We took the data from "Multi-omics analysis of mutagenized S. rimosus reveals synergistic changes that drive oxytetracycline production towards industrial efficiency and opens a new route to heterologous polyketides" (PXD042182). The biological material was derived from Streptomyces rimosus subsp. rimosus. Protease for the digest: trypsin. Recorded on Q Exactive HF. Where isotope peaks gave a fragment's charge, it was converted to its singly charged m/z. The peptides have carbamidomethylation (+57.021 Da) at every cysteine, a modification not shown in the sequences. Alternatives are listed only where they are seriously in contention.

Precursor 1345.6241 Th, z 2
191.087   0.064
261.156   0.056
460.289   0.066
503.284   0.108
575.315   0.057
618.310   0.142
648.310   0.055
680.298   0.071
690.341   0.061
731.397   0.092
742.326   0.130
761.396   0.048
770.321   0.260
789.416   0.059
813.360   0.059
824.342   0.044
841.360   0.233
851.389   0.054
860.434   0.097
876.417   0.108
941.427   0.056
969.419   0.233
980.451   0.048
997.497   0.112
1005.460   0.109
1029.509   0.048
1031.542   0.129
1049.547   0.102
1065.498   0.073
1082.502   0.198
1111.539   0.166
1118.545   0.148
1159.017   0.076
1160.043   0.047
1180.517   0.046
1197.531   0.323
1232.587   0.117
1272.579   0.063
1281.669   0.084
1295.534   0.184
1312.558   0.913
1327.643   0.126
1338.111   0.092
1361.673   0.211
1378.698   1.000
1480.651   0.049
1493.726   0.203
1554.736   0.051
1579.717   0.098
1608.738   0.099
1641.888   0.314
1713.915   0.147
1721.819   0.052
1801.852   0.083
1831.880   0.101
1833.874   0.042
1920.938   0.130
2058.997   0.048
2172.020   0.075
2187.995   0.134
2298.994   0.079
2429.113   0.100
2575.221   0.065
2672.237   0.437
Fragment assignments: 261.16: y2 +NK; 503.28: y4 +EI; 618.31: y5 +D; 731.40: y6 +I; 860.43: y7 +E; 997.50: y8 +H; 1111.54: y9 +N; 1378.70: y12 +PAV; 1493.73: y13 +D; 1608.74: y14 +D; 1721.82: y15 +L; 1920.94: y17 +AQ; 1029.51: y18^2+ +H; 2172.02: y19 +N; 1160.04: y20^2+ +F; 2575.22: y23 +AAN; 770.32: b7; 841.36: b8 +A; 969.42: b9 +Q; 1082.50: b10 +L; 1197.53: b11 +D; 1312.56: b12 +D; 1480.65: b14 +PA; 1579.72: b15 +V; 2188.00: b20; 1159.02: b21^2+ +E; 1272.58: b23^2+ +IN; 1361.67: y12-17; 1831.88: y16-18; 824.34: b8-17; 1180.52: b11-17; 1295.53: b12-17; 2298.99: b21-18; 742.33: a7; 813.36: a8; 941.43: a9; 648.31: int. PAVNHE
Putative peptide: DAANFNHAQLDDPAVNHEIDEINK
P(correct): 99%
Other possibilities: -
Modified residues: none
Elemental formula: C114H172N34O42
Explained intensity: 68%
Backbone bonds with an ion: 20 of 23
Taxon: Streptomyces rimosus
Neutral mass: 2689.234 Da
Order taken from the database: A2-N4, P13-A14